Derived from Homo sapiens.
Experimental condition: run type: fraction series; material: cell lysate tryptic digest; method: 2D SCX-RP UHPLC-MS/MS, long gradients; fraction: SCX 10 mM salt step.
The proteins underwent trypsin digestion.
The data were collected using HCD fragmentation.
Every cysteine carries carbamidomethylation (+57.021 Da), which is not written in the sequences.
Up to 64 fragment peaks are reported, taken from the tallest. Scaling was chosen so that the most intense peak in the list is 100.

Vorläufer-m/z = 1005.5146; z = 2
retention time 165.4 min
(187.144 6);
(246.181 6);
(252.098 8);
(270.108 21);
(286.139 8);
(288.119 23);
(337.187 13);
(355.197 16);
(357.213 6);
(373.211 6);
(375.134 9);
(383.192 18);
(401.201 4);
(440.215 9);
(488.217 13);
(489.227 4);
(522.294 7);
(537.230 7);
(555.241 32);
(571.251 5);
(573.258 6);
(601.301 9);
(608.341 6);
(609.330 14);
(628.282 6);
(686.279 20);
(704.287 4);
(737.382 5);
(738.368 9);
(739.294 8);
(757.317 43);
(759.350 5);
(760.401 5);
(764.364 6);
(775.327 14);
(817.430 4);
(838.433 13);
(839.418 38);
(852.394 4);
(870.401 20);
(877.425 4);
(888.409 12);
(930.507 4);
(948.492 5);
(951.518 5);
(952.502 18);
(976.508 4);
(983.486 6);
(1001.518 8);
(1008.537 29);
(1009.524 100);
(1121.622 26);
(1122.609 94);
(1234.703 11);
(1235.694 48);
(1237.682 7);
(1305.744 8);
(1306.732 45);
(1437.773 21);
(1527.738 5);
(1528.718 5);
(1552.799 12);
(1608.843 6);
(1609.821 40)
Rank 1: EGTIGDMAILGITESFQ[Deamidated]VK (prob. 99%)
Modifications: deamidation on Q17
Calculated monoisotopic mass: 2009.0027 Da
Intensity explained: 73%
Protein match: T-complex protein 1 subunit beta (CCT2, P78371)
Taxon: Homo sapiens
Observed mass: 2009.015 Da
Residues the ladder does not order: E1-T3, F16-Q17, V18-K19
Ions assigned:
(187.144 6) [n/a];
(246.181 6) [y2];
(252.098 8) [n/a];
(270.108 21) [b3-H2O];
(286.139 8) [IGD internal];
(288.119 23) [b3];
(337.187 13) [n/a];
(355.197 16) [n/a];
(357.213 6) [y3-H2O];
(373.211 6) [a4];
(375.134 9) [GDMA internal];
(383.192 18) [b4-H2O];
(401.201 4) [b4];
(440.215 9) [b5-H2O];
(488.217 13) [n/a];
(489.227 4) [n/a];
(522.294 7) [y4];
(537.230 7) [n/a];
(555.241 32) [b6-H2O];
(571.251 5) [n/a];
(573.258 6) [b6];
(601.301 9) [n/a];
(608.341 6) [n/a];
(609.330 14) [y5];
(628.282 6) [n/a];
(686.279 20) [b7-H2O];
(704.287 4) [b7];
(737.382 5) [n/a];
(738.368 9) [y6];
(739.294 8) [n/a];
(757.317 43) [b8-H2O];
(759.350 5) [n/a];
(760.401 5) [n/a];
(764.364 6) [n/a];
(775.327 14) [b8];
(817.430 4) [n/a];
(838.433 13) [n/a];
(839.418 38) [y7];
(852.394 4) [n/a];
(870.401 20) [b9-H2O];
(877.425 4) [n/a];
(888.409 12) [b9];
(930.507 4) [n/a];
(948.492 5) [n/a];
(951.518 5) [n/a];
(952.502 18) [y8];
(976.508 4) [n/a];
(983.486 6) [b10-H2O];
(1001.518 8) [n/a];
(1008.537 29) [n/a];
(1009.524 100) [y9];
(1121.622 26) [n/a];
(1122.609 94) [y10];
(1234.703 11) [n/a];
(1235.694 48) [y11];
(1237.682 7) [n/a];
(1305.744 8) [n/a];
(1306.732 45) [y12];
(1437.773 21) [y13];
(1527.738 5) [n/a];
(1528.718 5) [n/a];
(1552.799 12) [y14];
(1608.843 6) [n/a];
(1609.821 40) [y15]